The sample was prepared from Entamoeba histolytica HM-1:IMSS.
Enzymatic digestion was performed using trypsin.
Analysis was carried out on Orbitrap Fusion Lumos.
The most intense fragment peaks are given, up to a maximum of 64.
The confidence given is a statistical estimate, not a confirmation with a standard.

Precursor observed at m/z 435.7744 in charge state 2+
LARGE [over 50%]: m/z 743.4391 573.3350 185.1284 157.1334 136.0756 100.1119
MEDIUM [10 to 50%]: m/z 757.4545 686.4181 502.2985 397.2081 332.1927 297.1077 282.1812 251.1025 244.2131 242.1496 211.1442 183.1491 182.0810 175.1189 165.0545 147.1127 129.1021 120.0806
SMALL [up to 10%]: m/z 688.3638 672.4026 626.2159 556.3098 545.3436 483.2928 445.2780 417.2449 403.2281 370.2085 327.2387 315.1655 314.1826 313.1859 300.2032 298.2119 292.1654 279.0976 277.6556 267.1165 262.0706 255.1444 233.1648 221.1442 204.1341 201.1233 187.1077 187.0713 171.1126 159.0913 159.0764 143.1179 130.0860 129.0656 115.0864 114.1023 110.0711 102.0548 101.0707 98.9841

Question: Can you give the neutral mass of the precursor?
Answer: Take the m/z, subtract 1.00728, multiply what remains by 2, and you get 869.534 Da.

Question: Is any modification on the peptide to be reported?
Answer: Negative.

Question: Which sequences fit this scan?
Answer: IALAGLQGK 99%

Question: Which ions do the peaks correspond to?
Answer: 101.0707 = Imm-Q | 129.1021 = y1-H2O | 130.0860 = y1-NH3 | 147.1127 = y1 | 157.1334 = a2 | 185.1284 = b2 | 187.1077 = y2-NH3 | 204.1341 = y2 | 242.1496 = int. LAG | 298.2119 = b3 | 313.1859 = int. ALAG | 314.1826 = y3-H2O | 315.1655 = y3-NH3 | 332.1927 = y3 | 370.2085 = int. AGLQ | 445.2780 = y4 | 502.2985 = y5 | 556.3098 = y6-NH3 | 573.3350 = y6 | 686.4181 = y7 | 757.4545 = y8

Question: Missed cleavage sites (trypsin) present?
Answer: None.

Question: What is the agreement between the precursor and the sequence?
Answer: Calc. m/z 435.7740, error +0.9 ppm.

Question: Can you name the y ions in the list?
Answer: y1, y2, y3, y4, y5, y6, y7 and y8.

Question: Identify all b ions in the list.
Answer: b2 and b3.